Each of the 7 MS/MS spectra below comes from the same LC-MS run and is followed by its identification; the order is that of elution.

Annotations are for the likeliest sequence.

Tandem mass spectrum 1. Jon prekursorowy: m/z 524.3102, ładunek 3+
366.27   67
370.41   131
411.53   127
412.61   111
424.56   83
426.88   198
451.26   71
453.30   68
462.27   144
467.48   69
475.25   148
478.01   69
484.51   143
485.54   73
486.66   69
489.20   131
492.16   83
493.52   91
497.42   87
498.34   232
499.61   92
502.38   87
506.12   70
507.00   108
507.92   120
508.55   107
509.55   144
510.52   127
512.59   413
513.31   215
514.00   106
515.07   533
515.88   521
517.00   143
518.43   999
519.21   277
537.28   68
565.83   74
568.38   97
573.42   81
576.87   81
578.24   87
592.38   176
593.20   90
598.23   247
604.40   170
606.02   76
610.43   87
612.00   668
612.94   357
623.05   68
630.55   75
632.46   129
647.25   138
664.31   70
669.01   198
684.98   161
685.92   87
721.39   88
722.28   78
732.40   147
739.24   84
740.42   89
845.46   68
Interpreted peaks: 475.25 [y4]; 604.40 [y5]; 732.40 [y6]; 845.46 [y7]; 370.41 [b3]; 484.51 [b8^2]; 518.43 [prec-18^3]
Proposed peptide: KKLEVQLQELQSK - firm, 99%
Backbone bonds with an ion: 5 of 12; Protein: Myosin-11 (MYH11, A0A5F5PQB1); Location: 1262-1274; Residues the ladder does not order: K1-L3, E4-Q6, L10-K13

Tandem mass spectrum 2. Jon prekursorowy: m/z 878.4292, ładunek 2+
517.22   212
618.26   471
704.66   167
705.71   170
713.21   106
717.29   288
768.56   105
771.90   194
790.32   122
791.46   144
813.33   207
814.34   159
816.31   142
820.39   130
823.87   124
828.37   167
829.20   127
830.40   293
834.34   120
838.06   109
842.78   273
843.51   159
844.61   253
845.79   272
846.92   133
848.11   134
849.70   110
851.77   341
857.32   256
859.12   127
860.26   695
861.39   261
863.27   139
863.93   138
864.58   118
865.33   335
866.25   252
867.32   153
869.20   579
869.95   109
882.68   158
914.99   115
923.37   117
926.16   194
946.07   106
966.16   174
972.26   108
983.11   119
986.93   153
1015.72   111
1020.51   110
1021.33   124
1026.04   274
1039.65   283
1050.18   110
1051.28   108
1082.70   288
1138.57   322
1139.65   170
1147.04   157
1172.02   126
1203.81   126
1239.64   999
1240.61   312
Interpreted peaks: 618.26 [y6]; 717.29 [y7]; 830.40 [y8]; 1239.64 [y12]; 517.22 [b5]; 813.33 [b8]; 1138.57 [b11]; 869.20 [prec-18^2]; 1139.65 [b11 M+1]; 1240.61 [y12 M+1]
Proposed peptide: DTDGQPQALLVGGDQNK - good, 90%
Backbone bonds with an ion: 5 of 16; Protein: Tenascin XB (TNXB, A0A9L0RCA7); Location: 3822-3838; Residues the ladder does not order: D1-Q5, P6-A8, G12-K17

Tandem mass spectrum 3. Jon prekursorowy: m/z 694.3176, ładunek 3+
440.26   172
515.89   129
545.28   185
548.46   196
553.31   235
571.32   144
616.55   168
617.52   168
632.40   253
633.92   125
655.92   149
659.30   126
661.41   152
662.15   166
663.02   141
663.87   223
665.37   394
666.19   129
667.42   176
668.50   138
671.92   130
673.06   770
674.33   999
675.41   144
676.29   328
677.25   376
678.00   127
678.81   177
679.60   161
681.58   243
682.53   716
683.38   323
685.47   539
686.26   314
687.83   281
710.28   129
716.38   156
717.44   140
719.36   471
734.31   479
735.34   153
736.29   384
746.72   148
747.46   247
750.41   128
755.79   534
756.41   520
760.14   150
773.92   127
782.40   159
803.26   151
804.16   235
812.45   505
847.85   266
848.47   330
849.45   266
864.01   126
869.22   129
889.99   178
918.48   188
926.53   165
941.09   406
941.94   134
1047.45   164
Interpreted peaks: 545.28 [y4]; 632.40 [y5]; 719.36 [y6]; 674.33 [y12^2]; 755.79 [y13^2]; 812.45 [y14^2]; 869.22 [y15^2]; 571.32 [b5]; 734.31 [b6]; 889.99 [b16^2]; 440.26 [b4-18]; 553.31 [b5-18]; 673.06 [b12-18^2]; 716.38 [b6-18 or b13-18^2]; 735.34 [b6 M+1]
Proposed peptide: ETNLLYDPEESASSNQQR - good, 90%
Backbone bonds with an ion: 8 of 17; Protein: Aminopeptidase (ENPEP, F6XRR6); Location: 360-377; Residues the ladder does not order: E1-N3, D7-A12, N15-Q16, Q17-R18

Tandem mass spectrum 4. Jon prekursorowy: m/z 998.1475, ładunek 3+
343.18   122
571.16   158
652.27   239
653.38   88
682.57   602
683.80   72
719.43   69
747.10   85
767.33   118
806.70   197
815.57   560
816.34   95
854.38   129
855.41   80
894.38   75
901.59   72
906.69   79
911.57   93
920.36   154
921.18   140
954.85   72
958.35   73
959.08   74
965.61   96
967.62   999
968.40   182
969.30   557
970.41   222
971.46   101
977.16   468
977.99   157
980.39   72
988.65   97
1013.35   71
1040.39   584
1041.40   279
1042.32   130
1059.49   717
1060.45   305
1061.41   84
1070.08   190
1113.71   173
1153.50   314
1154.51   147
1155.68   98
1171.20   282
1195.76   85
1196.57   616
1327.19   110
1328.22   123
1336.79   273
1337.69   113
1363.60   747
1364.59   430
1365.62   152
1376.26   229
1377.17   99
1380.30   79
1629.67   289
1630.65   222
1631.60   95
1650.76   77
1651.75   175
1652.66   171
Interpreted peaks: 652.27 [y6]; 767.33 [y7]; 854.38 [y8]; 969.30 [y9]; 1040.39 [y10]; 1153.50 [y11]; 1363.60 [y13]; 682.57 [y13^2]; 747.10 [y14^2]; 967.62 [y19^2]; 1376.26 [y27^2]; 901.59 [b8]; 1059.49 [b10]; 1629.67 [b16]; 815.57 [b16^2]; 920.36 [b18^2]; 977.16 [b19^2]; 1070.08 [b21^2]; 1113.71 [b22^2]; 1171.20 [b23^2]; 1336.79 [b26^2]; 1380.30 [b27^2]; 958.35 [y19-18^2]; 911.57 [b18-18^2]; 653.38 [y6 M+1]; 855.41 [y8 M+1]; 1041.40 [y10 M+1]; 1060.45 [b10 M+1]; 1154.51 [y11 M+1]; 1364.59 [y13 M+1]; 1630.65 [b16 M+1]
Proposed peptide: IQVSSEKESAPDTGAEPILADSDPAYSSK - firm, 99%
Backbone bonds with an ion: 13 of 28; Protein: Cell cycle and apoptosis regulator 2 (CCAR2, F6VJ81); Location: 281-309; Residues the ladder does not order: I1-Q2, V3-E8, S9-A10, P11-A15, P17-I18, P24-Y26, S28-K29

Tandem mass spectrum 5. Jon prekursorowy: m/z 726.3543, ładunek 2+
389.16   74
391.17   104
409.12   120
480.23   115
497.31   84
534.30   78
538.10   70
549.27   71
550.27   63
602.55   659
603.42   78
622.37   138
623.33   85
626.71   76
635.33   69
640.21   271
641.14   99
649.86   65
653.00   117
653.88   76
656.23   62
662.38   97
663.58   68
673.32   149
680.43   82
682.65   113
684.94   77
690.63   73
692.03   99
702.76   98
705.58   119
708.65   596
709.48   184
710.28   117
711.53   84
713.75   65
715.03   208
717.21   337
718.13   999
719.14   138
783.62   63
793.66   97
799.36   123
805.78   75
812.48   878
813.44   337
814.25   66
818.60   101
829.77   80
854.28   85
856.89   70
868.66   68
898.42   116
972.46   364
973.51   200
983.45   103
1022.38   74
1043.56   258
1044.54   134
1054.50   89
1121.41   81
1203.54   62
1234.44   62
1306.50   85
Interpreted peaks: 812.48 [y8]; 972.46 [y9]; 1043.56 [y10]; 1203.54 [y11]; 602.55 [y11^2]; 653.00 [y12^2]; 409.12 [b3]; 480.23 [b4]; 640.21 [b5]; 1022.38 [b9]; 1121.41 [b10]; 1234.44 [b11]; 391.17 [b3-18]; 717.21 [prec-18^2]; 641.14 [b5 M+1]; 813.44 [y8 M+1]; 973.51 [y9 M+1]; 1044.54 [y10 M+1]
Proposed peptide: FTC[Carbamidomethyl]AC[Carbamidomethyl]PDGLVLAK - firm, 99%
Backbone bonds with an ion: 8 of 12; Protein: Low-density lipoprotein receptor (LDLR, A0A5F5PXP6); Location: 695-707; Residues the ladder does not order: P6-L9, A12-K13

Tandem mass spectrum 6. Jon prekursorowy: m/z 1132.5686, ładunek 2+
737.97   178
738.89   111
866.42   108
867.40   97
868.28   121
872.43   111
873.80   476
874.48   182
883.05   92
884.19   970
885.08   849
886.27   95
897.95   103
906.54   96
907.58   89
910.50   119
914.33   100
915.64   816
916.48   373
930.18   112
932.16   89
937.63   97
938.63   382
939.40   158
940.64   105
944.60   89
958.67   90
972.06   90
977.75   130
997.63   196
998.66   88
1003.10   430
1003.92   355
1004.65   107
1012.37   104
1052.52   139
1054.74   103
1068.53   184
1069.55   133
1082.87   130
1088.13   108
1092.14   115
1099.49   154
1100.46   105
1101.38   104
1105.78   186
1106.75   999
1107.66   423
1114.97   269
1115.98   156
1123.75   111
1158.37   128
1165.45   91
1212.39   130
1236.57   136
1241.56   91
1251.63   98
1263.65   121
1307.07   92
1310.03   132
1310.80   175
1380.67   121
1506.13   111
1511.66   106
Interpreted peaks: 866.42 [y8]; 1052.52 [y10]; 1165.45 [y11]; 1236.57 [y12]; 737.97 [y14^2]; 997.63 [y18^2]; 1099.49 [b10]; 1212.39 [b11]; 1511.66 [b14]; 938.63 [b17^2]; 874.48 [b8-17]; 1380.67 [b13-18]; 1123.75 [prec-18^2]; 1100.46 [b10 M+1]
Proposed peptide: GNVLYENTHALSVLSNYGANK - good, 90%
Backbone bonds with an ion: 8 of 20; Protein: Receptor protein-tyrosine kinase (EGFR, A0A3Q2I5Q7); Location: 109-129; Residues the ladder does not order: G1-V3, L4-N7, T8-H9, S12-V13, S15-Y17, G18-K21

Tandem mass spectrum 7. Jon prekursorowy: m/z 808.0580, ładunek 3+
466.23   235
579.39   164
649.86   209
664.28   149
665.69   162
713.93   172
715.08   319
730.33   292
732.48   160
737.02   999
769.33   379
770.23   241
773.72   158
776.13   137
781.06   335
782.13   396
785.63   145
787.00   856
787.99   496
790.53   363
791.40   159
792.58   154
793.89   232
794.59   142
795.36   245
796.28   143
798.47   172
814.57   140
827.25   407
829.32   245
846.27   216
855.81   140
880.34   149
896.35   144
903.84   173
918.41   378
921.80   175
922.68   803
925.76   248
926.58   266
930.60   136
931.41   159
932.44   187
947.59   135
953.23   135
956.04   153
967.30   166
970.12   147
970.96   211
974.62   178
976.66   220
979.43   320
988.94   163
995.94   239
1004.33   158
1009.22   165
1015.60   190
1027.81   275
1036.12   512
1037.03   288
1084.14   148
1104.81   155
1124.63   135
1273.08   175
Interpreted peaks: 930.60 [y9]; 922.68 [y16^2]; 979.43 [y17^2]; 1036.12 [y18^2]; 1104.81 [y19^2]; 737.02 [y19^3]; 466.23 [b4]; 579.39 [b5]; 782.13 [b13^2]; 1124.63 [b20^2]
Proposed peptide: DVHNIYGFYVHM[Oxidation]ATADGLVQR - good, 90%
Backbone bonds with an ion: 7 of 20; Protein: Neutral alpha-glucosidase AB (GANAB, F7C4H8); Location: 592-612; Residues the ladder does not order: D1-V2, Y6-M12, T14-Q20

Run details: Species of origin: Equus caballus. Enzyme: trypsin. Run on Orbitrap Fusion. Fragment tolerance: 0.5 m/z.